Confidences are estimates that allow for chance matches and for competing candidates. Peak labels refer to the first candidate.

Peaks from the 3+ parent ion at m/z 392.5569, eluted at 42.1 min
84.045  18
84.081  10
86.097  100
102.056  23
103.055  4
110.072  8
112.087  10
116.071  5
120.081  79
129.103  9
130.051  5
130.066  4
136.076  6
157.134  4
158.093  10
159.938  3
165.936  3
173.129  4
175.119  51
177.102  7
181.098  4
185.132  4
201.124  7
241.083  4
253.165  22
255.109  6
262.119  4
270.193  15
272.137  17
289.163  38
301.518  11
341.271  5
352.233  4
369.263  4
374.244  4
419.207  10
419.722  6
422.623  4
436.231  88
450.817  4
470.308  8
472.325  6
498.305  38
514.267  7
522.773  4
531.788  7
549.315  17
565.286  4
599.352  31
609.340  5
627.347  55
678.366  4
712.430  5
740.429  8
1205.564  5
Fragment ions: 84.045 (Imm-E-H2O), 86.097 (Imm-L/I), 102.056 (Imm-E), 112.087 (Imm-R-NH3), 120.081 (Imm-F), 158.093 (y1-NH3+), 175.119 (y1+), 185.132 (b3++), 253.165 (b2-NH3+), 262.119 (FN internal), 270.193 (b2+), 272.137 (y2-NH3+), 289.163 (y2+), 341.271 (a3+), 352.233 (b3-NH3+), 369.263 (b3+), 419.207 (y3-NH3+), 436.231 (y3+), 470.308 (a4+), 498.305 (b4+), 514.267 (RVEE internal), 531.788 (y8++), 549.315 (y4+), 599.352 (a5+), 609.340 (b5-H2O+), 627.347 (b5+), 740.429 (b6+)
Sequence: IRVEELFNR (high)
Molecular formula: C52H86N16O15
Theoretical neutral mass: 1174.6459 Da
Bonds covered: 8 of 8
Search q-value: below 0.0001
Order not shown by the fragments: none

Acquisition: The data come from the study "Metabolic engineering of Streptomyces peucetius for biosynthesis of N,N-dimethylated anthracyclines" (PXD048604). The analysed material came from Streptomyces peucetius subsp. caesius. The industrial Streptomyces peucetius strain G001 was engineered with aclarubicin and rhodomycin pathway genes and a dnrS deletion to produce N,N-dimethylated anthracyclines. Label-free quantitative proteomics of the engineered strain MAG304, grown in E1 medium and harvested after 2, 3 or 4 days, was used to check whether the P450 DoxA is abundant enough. enzyme=trypsin. Mass spectrometer Q Exactive HF, fragmentation HCD.